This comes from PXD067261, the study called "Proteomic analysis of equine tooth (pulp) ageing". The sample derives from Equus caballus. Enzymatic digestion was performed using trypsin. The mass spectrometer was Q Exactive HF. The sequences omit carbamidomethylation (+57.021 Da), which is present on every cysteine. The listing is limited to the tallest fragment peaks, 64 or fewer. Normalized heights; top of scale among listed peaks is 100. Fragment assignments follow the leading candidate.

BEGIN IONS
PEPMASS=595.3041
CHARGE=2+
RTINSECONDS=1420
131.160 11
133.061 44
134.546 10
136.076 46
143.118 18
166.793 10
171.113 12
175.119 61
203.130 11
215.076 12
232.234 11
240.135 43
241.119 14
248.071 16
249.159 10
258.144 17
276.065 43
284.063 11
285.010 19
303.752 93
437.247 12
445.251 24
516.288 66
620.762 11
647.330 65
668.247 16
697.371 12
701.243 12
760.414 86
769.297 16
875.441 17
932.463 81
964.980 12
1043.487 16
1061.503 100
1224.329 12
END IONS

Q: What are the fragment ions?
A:
| m/z | ion |
|---|---|
| 1061.503 | y10 |
| 760.414 | y7 |
| 932.463 | y9 |
| 516.288 | y5 |
| 647.330 | y6 |
| 175.119 | y1 |
| 240.135 | b2-H2O |
| 445.251 | y4 |
| 875.441 | y8 |
| 258.144 | b2 |
| 1043.487 | y10-H2O |
| 241.119 | b2-NH3 |

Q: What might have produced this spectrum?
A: KEGDLMAAQAR [0.99]